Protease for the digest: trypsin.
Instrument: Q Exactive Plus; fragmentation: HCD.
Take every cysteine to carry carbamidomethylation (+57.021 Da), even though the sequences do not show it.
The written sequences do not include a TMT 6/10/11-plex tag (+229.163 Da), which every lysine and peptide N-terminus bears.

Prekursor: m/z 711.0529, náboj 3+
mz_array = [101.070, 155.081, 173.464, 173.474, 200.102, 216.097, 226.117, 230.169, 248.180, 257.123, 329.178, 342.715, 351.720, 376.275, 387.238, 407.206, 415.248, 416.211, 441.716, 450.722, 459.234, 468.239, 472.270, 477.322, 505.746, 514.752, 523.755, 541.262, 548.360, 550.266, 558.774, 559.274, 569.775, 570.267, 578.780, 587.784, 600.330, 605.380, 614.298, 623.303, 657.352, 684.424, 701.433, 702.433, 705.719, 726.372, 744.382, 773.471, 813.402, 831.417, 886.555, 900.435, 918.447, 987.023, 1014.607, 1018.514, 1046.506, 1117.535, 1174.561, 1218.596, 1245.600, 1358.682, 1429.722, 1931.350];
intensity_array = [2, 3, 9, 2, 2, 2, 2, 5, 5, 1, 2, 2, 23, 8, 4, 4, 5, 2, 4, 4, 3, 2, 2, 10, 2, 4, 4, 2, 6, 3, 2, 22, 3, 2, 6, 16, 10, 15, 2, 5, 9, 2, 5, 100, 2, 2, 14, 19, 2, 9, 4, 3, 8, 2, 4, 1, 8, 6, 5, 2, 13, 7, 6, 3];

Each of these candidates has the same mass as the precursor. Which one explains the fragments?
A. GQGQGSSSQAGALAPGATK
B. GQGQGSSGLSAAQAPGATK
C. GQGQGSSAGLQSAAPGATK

Best fit: A
b and y ions matched to peaks: 23 for A, 16 for B and 16 for C.

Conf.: very strong, 99%
What each peak is: 101.070 Q immonium, 155.081 int PG, 200.102 int QA, 216.097 int SQ, 226.117 int APG, 230.169 cleaved tag, 257.123 int QAG, 342.715 y(5)-H2O++, 351.720 y(5)++, 376.275 y(1)+, 387.238 y(6)++, 415.248 b(2)+, 472.270 b(3)+, 477.322 y(2)+, 548.360 y(3)+, 600.330 b(4)+, 605.380 y(4)+, 657.352 b(5)+, 684.424 y(5)-H2O+, 702.433 y(5)+, 726.372 b(6)-H2O+, 744.382 b(6)+, 773.471 y(6)+, 813.402 b(7)-H2O+, 831.417 b(7)+, 886.555 y(7)+, 900.435 b(8)-H2O+, 918.447 b(8)+, 1014.607 y(9)+, 1018.514 a(9)+, 1046.506 b(9)+, 1117.535 b(10)+, 1174.561 b(11)+, 1245.600 b(12)+, 1358.682 b(13)+, 1429.722 b(14)+